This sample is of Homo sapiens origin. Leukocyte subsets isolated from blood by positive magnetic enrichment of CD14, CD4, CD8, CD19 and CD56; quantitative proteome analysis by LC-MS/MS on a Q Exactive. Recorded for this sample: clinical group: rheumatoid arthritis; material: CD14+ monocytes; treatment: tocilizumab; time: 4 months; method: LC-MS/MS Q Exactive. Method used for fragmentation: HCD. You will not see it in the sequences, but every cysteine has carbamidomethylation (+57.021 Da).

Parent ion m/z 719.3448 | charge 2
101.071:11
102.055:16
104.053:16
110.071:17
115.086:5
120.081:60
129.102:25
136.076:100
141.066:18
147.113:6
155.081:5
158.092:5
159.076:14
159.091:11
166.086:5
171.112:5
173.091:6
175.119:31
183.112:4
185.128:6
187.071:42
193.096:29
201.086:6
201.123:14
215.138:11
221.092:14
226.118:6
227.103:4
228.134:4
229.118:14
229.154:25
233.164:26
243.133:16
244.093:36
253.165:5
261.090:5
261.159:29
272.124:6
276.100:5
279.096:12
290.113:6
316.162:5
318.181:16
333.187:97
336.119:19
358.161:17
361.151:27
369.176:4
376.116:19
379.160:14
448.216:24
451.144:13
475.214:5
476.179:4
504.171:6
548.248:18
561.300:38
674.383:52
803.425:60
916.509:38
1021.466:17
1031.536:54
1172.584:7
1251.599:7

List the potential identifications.
1. ADGYDLEILDGTR	0.99

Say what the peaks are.
imm(E) = 102.055, imm(Y) = 136.076, y1-NH3 = 158.092, a2 = 159.076, y1 = 175.119, b2 = 187.071, internal GY-CO = 193.096, internal DL-CO = 201.123, internal LE-CO = 215.138, internal GY = 221.092, internal DL = 229.118, internal LE = 243.133, b3 = 244.093, internal YD = 279.096, y3-NH3 = 316.162, y3 = 333.187, internal DGY = 336.119, internal DLE = 358.161, y4 = 448.216, internal DGYD = 451.144, b5-H2O = 504.171, y5 = 561.300, y6 = 674.383, y7 = 803.425, y8 = 916.509, y9 = 1031.536

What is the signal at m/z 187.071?
m/z 187.071 = b2; the first 2 residues (AD), charge 1+.

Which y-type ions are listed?
y1, y3, y4, y5, y6, y7, y8 and y9.